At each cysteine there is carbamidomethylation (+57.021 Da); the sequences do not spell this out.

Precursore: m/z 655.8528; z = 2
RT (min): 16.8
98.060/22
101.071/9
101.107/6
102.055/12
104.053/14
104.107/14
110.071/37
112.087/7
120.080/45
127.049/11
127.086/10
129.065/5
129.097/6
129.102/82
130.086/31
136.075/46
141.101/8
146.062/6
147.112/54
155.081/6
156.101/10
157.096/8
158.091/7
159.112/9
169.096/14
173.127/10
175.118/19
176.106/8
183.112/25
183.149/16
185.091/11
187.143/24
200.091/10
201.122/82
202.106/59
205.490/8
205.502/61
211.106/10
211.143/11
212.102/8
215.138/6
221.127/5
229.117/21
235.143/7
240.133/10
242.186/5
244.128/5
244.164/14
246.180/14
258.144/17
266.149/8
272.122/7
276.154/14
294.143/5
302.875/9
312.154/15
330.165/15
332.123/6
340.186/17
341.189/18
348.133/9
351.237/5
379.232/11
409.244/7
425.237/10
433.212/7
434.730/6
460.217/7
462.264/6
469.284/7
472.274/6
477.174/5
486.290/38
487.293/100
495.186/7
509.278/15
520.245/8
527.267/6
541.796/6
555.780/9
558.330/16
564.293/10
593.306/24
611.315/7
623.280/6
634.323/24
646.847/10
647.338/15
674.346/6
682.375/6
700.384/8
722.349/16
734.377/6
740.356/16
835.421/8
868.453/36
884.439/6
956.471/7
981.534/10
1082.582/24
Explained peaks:
  101.107 imm. K
  102.055 a1
  129.102 y1-H2O
  130.086 y1-NH3
  136.075 imm. Y
  147.112 y1
  201.122 a2
  211.106 b2-H2O
  229.117 b2
  246.180 y2
  312.154 b3-H2O
  330.165 b3
  409.244 y3
  425.237 b4-H2O
  434.730 y6²⁺
  460.217 KEW(+15.99) internal
  472.274 TIKE internal
  477.174 EW(+15.99)Y-H2O internal
  495.186 EW(+15.99)Y internal
  541.796 y8²⁺
  593.306 y4-H2O
  611.315 y4
  623.280 KEW(+15.99)Y internal
  646.847 p-H2O²⁺
  647.338 p-NH3²⁺
  682.375 b6-H2O
  700.384 b6
  722.349 y5-H2O
  740.356 y5
  868.453 y6
  981.534 y7
  1082.582 y8
Best match: EVTIKEW(+15.99)YVK (confidence 90%)
Share of listed intensity explained: 39%; Backbone bonds with an ion: 8 of 9; From protein: Lipoamide acyltransferase component of branched-chain alpha-keto acid dehydrogenase complex, mitochondrial (Dbt, P53395); Position in protein: 78-87; Observed mass: 1309.691 Da; Order not shown by the fragments: E1-V2

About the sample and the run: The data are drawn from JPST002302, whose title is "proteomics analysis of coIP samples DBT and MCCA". Sample from Mus musculus. Heart lysates in RIPA buffer immunoprecipitated with anti-DBT, anti-MCCA or IgG on protein G beads; tryptic peptides analysed label-free by nanoLC C18 on Q Exactive HF, positive ESI, data-dependent acquisition. Recorded for this sample: genotype: wild type; treatment: anti-DBT antibody pull-down. Proteins were subjected to digestion with trypsin. Dissociation method: HCD.